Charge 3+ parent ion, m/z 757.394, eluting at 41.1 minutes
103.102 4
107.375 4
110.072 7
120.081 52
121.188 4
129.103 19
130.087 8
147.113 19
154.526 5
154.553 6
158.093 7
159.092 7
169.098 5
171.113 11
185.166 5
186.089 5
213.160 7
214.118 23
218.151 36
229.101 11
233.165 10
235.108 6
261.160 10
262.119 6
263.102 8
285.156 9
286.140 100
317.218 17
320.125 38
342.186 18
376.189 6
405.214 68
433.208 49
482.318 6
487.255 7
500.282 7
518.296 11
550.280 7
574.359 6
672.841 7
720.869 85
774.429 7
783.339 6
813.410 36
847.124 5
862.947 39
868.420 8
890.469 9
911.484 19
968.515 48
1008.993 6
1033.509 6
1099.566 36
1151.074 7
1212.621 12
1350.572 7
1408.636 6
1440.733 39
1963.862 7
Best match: IGDFIVNAPMIMGHEASGIVAK, very strong
PTMs: none | Monoisotopic mass: 2269.1599 Da | Explained intensity: 83% | Bond coverage: 14 of 21 | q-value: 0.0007 | Protein match: Sorbitol dehydrogenase (ANN_12554, A0ABQ8TGY9) | Species: Periplaneta americana | Precursor neutral mass: 2269.160 Da | Order not fixed by the main ion series: I1-G2, V6-A8, P9-M10, E15-A16, S17-I19
Fragment matches: 147.113 = y1 | 218.151 = y2 | 317.218 = y3 | 574.359 = y6 | 774.429 = y8 | 911.484 = y9 | 968.515 = y10 | 1099.566 = y11 | 550.280 = y11(2+) | 1212.621 = y12 | 1440.733 = y14 | 720.869 = y14(2+) | 862.947 = y17(2+) | 171.113 = b2 | 286.140 = b3 | 433.208 = b4 | 129.103 = y1-H2O | 130.087 = y1-NH3 | 405.214 = a4 | 158.093 = int(NA-CO) | 169.098 = int(AP) | 185.166 = int(IV-CO) | 186.089 = int(NA) | 213.160 = int(IV) | 214.118 = int(VN) | 229.101 = int(PM) | 233.165 = int(FI-CO) | 235.108 = int(DF-CO) | 261.160 = int(FI) | 263.102 = int(DF) | 285.156 = int(VNA) | 320.125 = int(GDF) | 342.186 = int(PMI) | 376.189 = int(DFI) | 110.072 = imm(H) | 120.081 = imm(F)

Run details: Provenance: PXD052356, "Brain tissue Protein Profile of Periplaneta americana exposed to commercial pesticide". The sample was taken from Periplaneta americana. Proteome of brain tissue from American cockroaches killed by exposure to a commercial pesticide (Laxman Rekha) was profiled to identify proteins expressed under pesticide stress. A single pooled brain lysate from treated insects was analysed. The sample: material: brain tissue; treatment: commercial pesticide (Laxman Rekha). Enzyme: trypsin. The peptide ions were fragmented by HCD; the mass spectrometer was Q Exactive.